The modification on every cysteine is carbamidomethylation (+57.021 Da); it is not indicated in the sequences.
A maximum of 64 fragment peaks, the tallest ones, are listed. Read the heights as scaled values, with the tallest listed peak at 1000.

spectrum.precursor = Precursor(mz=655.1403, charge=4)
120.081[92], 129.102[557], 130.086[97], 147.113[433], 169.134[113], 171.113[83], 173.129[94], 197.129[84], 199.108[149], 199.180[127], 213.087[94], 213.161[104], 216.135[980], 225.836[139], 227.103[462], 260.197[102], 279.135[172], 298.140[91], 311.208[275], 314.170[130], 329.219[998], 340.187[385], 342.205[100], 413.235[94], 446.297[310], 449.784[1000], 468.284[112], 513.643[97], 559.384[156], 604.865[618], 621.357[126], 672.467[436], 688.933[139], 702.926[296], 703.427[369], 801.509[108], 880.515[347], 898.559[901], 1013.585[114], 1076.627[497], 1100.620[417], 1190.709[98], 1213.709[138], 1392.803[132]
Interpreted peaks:
ion	m/z
y1 +K	147.113
y2 +L	260.197
y4 +SV	446.297
y5 +L	559.384
y6 +I	672.467
y7 +E	801.509
y8 +P	898.559
y8^2	449.784
y9 +D	1013.585
y10 +S	1100.620
y11 +I	1213.709
b2 +SK	216.135
b3 +I	329.219
b11^2	604.865
b13^2 +PV	702.926
y1-H2O	129.102
y1-NH3	130.086
y13-NH3	1392.803
b2-NH3	199.108
b3-H2O	311.208
b11-H2O	1190.709
int PV-CO	169.134
int PV	197.129
int DP	213.087
int VI	213.161
int PE	227.103
int PEL	340.187
int KPEL	468.284
b13^2 isotope	703.427
Possible identities:
1. SKIPTLTKPELPVISDPEILSVLK [near certain]
Modifications: none
Molecular formula: C121H209N27O36
Calculated monoisotopic mass: 2616.5354 Da
Intensity explained: 81%
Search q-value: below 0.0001
Protein's organism: Solanum lycopersicum

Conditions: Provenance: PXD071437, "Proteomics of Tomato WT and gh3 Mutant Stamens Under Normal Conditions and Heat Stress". The sample originates from Solanum lycopersicum. Sample details: strain: Micro-Tom; material: stamens from 10 mm floral buds. Digest: trypsin. These spectra were measured on Q Exactive.